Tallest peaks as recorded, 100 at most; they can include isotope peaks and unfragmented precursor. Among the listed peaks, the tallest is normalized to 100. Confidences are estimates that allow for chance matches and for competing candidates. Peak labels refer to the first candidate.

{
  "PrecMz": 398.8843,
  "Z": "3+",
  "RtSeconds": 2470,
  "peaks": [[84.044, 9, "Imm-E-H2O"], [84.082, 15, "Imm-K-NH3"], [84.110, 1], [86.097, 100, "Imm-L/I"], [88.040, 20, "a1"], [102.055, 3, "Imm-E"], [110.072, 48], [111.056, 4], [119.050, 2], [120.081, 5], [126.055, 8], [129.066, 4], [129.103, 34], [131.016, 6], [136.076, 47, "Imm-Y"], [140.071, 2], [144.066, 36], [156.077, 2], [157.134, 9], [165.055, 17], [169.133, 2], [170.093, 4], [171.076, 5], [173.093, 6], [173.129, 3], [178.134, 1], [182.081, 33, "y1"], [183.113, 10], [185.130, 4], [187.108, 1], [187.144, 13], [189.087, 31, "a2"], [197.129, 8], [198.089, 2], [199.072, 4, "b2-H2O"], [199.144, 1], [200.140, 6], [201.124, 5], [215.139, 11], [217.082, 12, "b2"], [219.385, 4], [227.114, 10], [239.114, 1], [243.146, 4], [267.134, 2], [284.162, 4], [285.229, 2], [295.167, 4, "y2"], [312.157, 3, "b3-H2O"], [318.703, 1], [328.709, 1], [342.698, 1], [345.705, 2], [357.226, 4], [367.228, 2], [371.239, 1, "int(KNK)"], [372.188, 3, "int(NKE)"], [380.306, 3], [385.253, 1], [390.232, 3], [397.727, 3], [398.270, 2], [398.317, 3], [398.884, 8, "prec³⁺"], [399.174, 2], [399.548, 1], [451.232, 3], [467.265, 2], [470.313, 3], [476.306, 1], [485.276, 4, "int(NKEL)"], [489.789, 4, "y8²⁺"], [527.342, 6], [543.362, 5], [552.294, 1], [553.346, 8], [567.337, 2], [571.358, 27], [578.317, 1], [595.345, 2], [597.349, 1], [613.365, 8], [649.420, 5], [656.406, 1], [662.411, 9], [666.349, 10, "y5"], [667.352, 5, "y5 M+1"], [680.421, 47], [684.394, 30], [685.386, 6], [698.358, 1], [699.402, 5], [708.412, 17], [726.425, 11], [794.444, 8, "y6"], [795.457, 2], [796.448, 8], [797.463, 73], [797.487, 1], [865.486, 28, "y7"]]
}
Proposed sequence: DTIAKNKELY
Probability: 99%
Calculated monoisotopic mass: 1193.6292 Da
Mass error: +1.6 ppm
Share of listed intensity explained: 37%
Source protein: C2 domain-containing protein 5 (C2CD5, Q86YS7)
Species: Homo sapiens
Precursor neutral mass: 1193.631 Da
Order not fixed by the main ion series: D1-T2, N6-E8

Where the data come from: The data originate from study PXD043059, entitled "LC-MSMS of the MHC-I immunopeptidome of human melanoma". The sample was prepared from Homo sapiens. Digestion enzyme: none used. Instrument: orbitrap.